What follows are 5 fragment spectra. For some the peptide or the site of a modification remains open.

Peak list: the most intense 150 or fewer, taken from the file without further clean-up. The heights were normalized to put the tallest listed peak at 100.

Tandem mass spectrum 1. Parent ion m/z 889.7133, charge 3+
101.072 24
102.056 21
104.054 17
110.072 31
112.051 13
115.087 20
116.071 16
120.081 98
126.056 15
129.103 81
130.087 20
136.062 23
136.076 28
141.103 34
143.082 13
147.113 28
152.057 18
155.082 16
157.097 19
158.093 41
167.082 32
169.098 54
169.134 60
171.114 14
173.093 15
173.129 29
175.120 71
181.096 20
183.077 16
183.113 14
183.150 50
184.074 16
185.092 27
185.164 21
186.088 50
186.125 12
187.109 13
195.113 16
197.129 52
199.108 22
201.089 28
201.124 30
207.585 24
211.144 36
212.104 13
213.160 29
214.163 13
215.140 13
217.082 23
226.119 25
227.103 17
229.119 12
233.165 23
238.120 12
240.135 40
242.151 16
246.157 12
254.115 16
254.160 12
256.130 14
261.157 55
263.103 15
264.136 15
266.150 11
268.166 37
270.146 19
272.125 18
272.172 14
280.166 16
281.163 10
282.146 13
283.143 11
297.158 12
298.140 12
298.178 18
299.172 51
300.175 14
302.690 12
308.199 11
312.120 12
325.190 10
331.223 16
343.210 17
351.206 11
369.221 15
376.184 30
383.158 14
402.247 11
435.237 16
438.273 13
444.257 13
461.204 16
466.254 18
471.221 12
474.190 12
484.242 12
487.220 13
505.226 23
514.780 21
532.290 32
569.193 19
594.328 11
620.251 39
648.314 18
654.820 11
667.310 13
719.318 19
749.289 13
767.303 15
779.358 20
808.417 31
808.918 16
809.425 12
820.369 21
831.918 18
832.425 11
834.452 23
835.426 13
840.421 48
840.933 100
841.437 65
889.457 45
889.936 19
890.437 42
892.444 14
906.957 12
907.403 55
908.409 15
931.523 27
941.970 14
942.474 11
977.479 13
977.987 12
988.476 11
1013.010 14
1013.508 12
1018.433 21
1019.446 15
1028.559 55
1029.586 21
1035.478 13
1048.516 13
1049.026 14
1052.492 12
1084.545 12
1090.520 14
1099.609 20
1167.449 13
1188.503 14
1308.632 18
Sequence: KGS(+79.97)DTPTFDSSVTDLQSTVDEDGGK picked at isotope +1
ID confidence: very likely
Next best: -
Calculated mass: 2665.1280 Da; Cleavages seen: 12 of 24
Matched peaks: 101.07 = imm Q, 102.06 = imm E, 120.08 = imm F, 129.10 = y1-H2O, 130.09 = y1-NH3, 147.11 = y1, 169.10 = b2-NH3, 186.13 = b2, 187.11 = y2-NH3, 261.16 = y3, 376.18 = y4, 471.22 = b5-H3PO4, 487.22 = y5-H2O, 505.23 = y5, 569.19 = b5, 620.25 = y6, 719.32 = y7, 749.29 = b7-H2O, 767.30 = b7, 820.37 = y8, 907.40 = y9, 908.41 = y9 M+1, 1018.43 = b10-H3PO4, 1035.48 = y10

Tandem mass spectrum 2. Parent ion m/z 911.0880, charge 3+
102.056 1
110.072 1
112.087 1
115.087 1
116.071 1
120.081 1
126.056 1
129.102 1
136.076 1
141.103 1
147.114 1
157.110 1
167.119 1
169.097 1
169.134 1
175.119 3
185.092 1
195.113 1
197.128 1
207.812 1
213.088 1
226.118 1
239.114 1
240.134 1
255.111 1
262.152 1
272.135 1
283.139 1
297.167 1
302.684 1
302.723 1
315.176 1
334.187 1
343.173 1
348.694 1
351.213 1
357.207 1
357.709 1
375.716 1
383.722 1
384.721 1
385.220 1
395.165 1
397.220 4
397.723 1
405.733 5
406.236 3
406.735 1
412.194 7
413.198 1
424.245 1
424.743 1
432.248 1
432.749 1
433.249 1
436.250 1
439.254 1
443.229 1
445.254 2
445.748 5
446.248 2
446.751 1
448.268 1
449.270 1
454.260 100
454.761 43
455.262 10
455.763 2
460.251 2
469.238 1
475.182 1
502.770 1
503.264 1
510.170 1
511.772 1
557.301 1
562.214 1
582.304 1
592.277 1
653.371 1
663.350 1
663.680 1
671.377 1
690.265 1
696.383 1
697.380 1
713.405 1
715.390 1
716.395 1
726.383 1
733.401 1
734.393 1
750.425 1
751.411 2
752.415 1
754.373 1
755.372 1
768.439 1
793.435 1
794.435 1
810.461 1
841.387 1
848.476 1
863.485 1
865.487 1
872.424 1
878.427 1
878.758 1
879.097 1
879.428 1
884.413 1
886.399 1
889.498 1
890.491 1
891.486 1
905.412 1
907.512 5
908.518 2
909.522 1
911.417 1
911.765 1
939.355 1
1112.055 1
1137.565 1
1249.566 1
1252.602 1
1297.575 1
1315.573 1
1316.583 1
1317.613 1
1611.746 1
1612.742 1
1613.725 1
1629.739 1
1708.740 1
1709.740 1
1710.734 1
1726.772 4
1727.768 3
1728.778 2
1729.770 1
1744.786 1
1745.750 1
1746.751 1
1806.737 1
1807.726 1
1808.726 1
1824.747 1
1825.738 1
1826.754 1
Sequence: DRAS(+79.97)PTSSGPQVSPFDDPPPRPTSR
ID confidence: likely
Next best: DRASPTSSGPQVS(+79.97)PFDDPPPRPTSR (long shot)
Same sequence; the site is what is uncertain.
Matched peaks, taking the likeliest candidate: 112.09 = imm R-NH3, 120.08 = imm F, 157.11 = y1-H2O, 167.12 = PP-CO internal, 175.12 = y1, 185.09 = SP internal, 195.11 = PP internal, 213.09 = DP internal, 226.12 = PQ internal, 255.11 = b2-NH3, 262.15 = y2, 272.14 = b2, 283.14 = GPQ internal, 315.18 = a3, 343.17 = b3, 348.69 = y6-NH3++, 351.21 = PPR internal, 357.21 = y6++, 357.71 = y6++ M+1, 397.22 = y7-NH3++, 397.72 = y7-NH3++ M+1, 405.73 = y7++, 406.24 = y7++ M+1, 406.74 = y7++ M+2, 412.19 = b4-H3PO4, 413.20 = b4-H3PO4 M+1, 443.23 = y4-NH3, 445.25 = y8-H2O++, 445.75 = y8-NH3++, 446.25 = y8-NH3++ M+1, 446.75 = y8-NH3++ M+2, 448.27 = PPPR internal, 449.27 = PPPR internal M+1, 454.26 = y8++, 454.76 = y8++ M+1, 455.26 = y8++ M+2, 455.76 = y8++ M+3, 460.25 = y4, 475.18 = PFDD internal, 502.77 = y9-H2O++, 503.26 = y9-NH3++, 510.17 = b4, 511.77 = y9++, 690.27 = b6-H2O, 696.38 = y6-NH3, 697.38 = y6-NH3 M+1, 713.41 = y6, 793.44 = y7-NH3, 794.44 = y7-NH3 M+1, 810.46 = y7, 841.39 = b9-H3PO4, 878.43 = p-H3PO4+++, 878.76 = p-H3PO4+++ M+1, 879.10 = p-H3PO4+++ M+2, 879.43 = p-H3PO4+++ M+3, 889.50 = y8-H2O, 890.49 = y8-NH3, 905.41 = p-NH3+++, 907.51 = y8, 908.52 = y8 M+1, 909.52 = y8 M+2, 939.36 = b9, 1137.57 = y10, 1252.60 = b13-H3PO4, 1611.75 = b16-H3PO4, 1612.74 = b16-H3PO4 M+1, 1726.77 = b17-H3PO4, 1727.77 = b17-H3PO4 M+1, 1728.78 = b17-H3PO4 M+2, 1729.77 = b17-H3PO4 M+3, 1806.74 = b17-H2O, 1807.73 = b17-H2O M+1, 1808.73 = b17-H2O M+2, 1824.75 = b17, 1825.74 = b17 M+1, 1826.75 = b17 M+2

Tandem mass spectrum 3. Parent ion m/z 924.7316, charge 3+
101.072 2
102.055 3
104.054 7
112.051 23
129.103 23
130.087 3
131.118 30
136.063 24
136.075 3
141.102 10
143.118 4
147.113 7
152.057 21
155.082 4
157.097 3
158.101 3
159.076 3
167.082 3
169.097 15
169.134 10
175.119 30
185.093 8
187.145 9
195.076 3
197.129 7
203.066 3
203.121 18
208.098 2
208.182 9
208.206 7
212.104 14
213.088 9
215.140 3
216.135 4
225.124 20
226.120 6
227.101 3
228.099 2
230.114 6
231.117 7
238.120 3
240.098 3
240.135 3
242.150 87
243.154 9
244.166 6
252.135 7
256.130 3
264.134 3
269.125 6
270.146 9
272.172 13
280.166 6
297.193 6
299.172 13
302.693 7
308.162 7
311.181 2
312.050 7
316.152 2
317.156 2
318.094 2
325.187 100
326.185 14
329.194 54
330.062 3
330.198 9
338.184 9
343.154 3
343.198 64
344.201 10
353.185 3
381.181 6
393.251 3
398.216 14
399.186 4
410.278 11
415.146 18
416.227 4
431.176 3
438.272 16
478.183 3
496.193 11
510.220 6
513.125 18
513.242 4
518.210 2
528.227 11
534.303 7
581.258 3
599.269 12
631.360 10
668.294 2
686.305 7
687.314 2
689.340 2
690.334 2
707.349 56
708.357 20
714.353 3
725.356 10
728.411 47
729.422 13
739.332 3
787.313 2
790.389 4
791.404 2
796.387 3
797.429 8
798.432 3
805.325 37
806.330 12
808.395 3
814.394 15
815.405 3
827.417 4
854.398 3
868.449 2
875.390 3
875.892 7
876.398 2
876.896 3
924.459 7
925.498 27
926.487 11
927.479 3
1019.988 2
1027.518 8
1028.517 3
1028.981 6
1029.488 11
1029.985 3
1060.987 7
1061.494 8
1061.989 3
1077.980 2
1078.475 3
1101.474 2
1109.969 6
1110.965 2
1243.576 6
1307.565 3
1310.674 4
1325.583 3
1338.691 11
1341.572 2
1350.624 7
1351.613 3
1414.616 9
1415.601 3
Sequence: LQTIPATEEAS(+79.97)KPSGM(+15.99)ETPPDS(+79.97)PGR
ID confidence: long shot
Next best: LQTIPATEEASKPSGM(+15.99)ET(+79.97)PPDS(+79.97)PGR (long shot); LQTIPATEEASKPS(+79.97)GM(+15.99)ETPPDS(+79.97)PGR (long shot); LQTIPAT(+79.97)EEASKPSGM(+15.99)ETPPDS(+79.97)PGR (long shot)
Same sequence; the site is what is uncertain.
Source protein: ubiquitinyl hydrolase 1 (NCU00480, Q7RWU7)
Matched peaks, taking the likeliest candidate: 101.07 = imm Q, 102.06 = imm E, 104.05 = imm M, 141.10 = PA-CO internal, 155.08 = PG internal, 157.10 = PS-CO internal, 167.08 = PS-H2O internal, 169.10 = PA internal, 175.12 = y1, 185.09 = PS internal, 187.15 = TI-CO internal, 197.13 = TI-H2O internal, 212.10 = QT-H2O internal, 213.09 = PD internal, 215.14 = TI internal, 225.12 = b2-NH3, 230.11 = QT internal, 242.15 = b2, 243.15 = b2 M+1, 252.14 = PAT-H2O internal, 270.15 = PAT internal, 311.18 = y3-H2O, 325.19 = b3-H2O, 329.19 = y3, 330.20 = y3 M+1, 343.20 = b3, 344.20 = b3 M+1, 398.22 = y4-H3PO4, 399.19 = PATE internal, 431.18 = ATEE internal, 438.27 = b4-H2O, 478.18 = y4-H2O, 496.19 = y4, 513.24 = y5-H3PO4, 518.21 = y9++, 528.23 = PATEE internal, 599.27 = PATEEA internal, 707.35 = y7-H3PO4, 708.36 = y7-H3PO4 M+1, 787.31 = y7-H2O, 805.33 = y7, 806.33 = y7 M+1, 808.40 = y8-H3PO4, 1109.97 = y21-H3PO4++, 1325.58 = y13-H3PO4

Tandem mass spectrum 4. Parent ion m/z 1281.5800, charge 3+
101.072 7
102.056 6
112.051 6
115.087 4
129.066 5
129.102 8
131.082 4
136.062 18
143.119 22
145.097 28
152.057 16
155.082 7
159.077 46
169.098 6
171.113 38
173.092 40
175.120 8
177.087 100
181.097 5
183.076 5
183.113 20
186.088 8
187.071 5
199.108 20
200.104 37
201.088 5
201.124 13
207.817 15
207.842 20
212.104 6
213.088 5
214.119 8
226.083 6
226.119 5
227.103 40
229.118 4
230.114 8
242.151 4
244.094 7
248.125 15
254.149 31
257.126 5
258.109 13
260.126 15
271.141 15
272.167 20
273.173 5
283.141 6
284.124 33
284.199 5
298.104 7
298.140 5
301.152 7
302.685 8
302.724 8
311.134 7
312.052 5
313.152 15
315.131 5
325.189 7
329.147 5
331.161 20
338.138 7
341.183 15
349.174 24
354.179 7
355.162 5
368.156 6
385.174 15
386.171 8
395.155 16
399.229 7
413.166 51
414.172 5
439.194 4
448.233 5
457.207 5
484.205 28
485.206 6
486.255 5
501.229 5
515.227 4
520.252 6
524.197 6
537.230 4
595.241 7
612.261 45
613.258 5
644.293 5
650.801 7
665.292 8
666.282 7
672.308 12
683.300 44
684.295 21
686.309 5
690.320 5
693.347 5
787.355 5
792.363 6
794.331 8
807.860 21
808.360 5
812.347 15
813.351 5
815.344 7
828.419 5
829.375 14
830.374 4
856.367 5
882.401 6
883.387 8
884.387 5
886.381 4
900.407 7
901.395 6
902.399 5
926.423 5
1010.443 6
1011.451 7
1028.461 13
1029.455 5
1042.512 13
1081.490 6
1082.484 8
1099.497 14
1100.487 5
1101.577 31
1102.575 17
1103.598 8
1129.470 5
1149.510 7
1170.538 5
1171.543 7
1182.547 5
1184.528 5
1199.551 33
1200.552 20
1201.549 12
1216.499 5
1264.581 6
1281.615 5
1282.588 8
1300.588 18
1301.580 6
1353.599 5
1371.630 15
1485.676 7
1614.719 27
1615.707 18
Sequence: VAIDSPDKTDEEANEPEGEAQAPTNGTTEQAGAAVTASA
ID confidence: very likely
Next best: -
Calculated mass: 3841.7250 Da; Cleavages seen: 14 of 38; Source protein: Grp1p (NCU07735, Q7S8Q6)
Matched peaks: 101.07 = imm Q, 102.06 = imm E, 143.12 = a2, 159.08 = y2-H2O, 171.11 = b2, 177.09 = y2, 200.10 = AGA internal, 230.11 = y3-H2O, 242.15 = AAV internal, 248.13 = y3, 257.13 = QAG internal, 258.11 = GEA internal, 260.13 = GTT internal, 271.14 = AQA internal, 284.12 = PEG internal, 284.20 = b3, 311.13 = EAQ-H2O internal, 313.15 = PTN internal, 315.13 = EAN internal, 329.15 = EAQ internal, 331.16 = y4-H2O, 341.18 = PDK internal, 349.17 = y4, 386.17 = GEAQ internal, 399.23 = b4, 413.17 = EPEG internal, 414.17 = EPEG internal M+1, 448.23 = y5, 484.21 = PEGEA internal, 485.21 = PEGEA internal M+1, 486.26 = b5, 612.26 = PEGEAQ internal, 650.80 = b12++, 686.31 = b13++, 807.86 = b15++, 808.36 = b15++ M+1, 828.42 = y10-H2O, 1042.51 = b10, 1171.54 = b11, 1300.59 = b12, 1301.58 = b12 M+1, 1353.60 = b13-H2O, 1371.63 = b13, 1485.68 = b14, 1614.72 = b15

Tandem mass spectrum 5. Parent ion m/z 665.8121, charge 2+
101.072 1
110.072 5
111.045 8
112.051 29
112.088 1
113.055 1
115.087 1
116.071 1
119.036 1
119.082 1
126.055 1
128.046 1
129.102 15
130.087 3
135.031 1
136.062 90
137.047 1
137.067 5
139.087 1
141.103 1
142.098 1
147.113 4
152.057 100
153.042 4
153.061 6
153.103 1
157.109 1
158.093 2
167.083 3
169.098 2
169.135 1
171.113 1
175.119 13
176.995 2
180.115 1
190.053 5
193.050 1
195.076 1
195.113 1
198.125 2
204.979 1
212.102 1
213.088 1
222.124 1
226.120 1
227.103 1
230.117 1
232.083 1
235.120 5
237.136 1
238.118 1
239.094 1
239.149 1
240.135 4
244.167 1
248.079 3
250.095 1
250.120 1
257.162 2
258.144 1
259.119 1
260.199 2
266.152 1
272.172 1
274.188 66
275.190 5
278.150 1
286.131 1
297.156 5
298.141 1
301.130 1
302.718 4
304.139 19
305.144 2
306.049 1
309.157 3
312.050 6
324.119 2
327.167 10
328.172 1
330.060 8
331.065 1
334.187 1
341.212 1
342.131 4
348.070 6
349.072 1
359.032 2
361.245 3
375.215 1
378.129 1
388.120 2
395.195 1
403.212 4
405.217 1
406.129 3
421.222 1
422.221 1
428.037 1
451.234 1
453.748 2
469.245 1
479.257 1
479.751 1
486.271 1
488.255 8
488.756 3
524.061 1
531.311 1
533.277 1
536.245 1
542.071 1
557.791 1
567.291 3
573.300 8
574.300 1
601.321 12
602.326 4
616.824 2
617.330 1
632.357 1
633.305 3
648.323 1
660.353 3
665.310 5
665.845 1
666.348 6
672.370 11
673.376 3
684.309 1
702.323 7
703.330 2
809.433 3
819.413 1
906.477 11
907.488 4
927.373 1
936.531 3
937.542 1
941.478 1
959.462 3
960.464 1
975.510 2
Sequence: (+42.01)-SKS(+79.97)PHVSPDVR
ID confidence: near certain
Next best: -
Calculated mass: 1329.6078 Da; Cleavages seen: 8 of 10; Source protein: Uncharacterized protein (NCU05900, Q7S405)
Matched peaks: 110.07 = imm H, 112.09 = imm R-NH3, 157.11 = y1-H2O, 158.09 = y1-NH3, 175.12 = y1, 240.14 = b2-H2O, 257.16 = y2-NH3, 258.14 = b2, 274.19 = y2, 275.19 = y2 M+1, 278.15 = y5-H2O++, 327.17 = b3-H3PO4, 328.17 = b3-H3PO4 M+1, 334.19 = PHV internal, 405.22 = y7++, 421.22 = PHVS internal, 453.75 = y8++, 469.25 = y4-NH3, 486.27 = y4, 488.26 = y9-H3PO4++, 488.76 = y9-H3PO4++ M+1, 573.30 = y5, 574.30 = y5 M+1, 616.82 = p-H3PO4++, 617.33 = p-H3PO4++ M+1, 660.35 = b6-H3PO4, 672.37 = y6, 673.38 = y6 M+1, 809.43 = y7, 906.48 = y8, 907.49 = y8 M+1, 959.46 = b9-H3PO4, 960.46 = b9-H3PO4 M+1, 975.51 = y9-H3PO4

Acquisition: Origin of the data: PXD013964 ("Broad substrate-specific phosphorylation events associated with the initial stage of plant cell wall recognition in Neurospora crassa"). Sample species: Neurospora crassa. The peptides come from proteins digested with trypsin. These spectra were measured on Q Exactive.